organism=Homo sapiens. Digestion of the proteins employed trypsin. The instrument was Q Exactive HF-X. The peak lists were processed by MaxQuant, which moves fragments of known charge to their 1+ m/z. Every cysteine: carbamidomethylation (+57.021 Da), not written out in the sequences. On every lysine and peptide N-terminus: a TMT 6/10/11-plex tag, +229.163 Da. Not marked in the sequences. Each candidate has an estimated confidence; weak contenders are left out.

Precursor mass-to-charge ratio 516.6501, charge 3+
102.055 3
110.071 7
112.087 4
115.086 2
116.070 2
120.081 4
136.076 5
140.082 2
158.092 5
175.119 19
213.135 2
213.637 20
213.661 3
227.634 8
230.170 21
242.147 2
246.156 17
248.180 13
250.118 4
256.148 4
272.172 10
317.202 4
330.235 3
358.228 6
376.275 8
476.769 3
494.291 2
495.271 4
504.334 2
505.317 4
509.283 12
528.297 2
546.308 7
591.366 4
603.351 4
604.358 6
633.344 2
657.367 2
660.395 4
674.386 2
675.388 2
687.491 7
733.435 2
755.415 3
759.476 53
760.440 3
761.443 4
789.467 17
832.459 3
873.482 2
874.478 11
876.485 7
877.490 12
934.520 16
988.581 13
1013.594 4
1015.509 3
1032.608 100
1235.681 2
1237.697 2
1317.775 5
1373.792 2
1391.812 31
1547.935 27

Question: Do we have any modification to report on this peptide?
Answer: None.

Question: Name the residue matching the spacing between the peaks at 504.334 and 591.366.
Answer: The two peaks differ by 87.032; this matches serine (S), residue mass 87.032.

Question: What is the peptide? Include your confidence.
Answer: GKDPTSGAK
Estimated confidence: highly likely
Next best: nothing close

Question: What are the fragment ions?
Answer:
y1 +K: 376.275
y3 +GA: 504.334
y4 +S: 591.366
y6 +PT: 789.467
b3 +GKD: 759.476
y5-NH3: 675.388
parent: 1547.935
cleaved tag: 230.170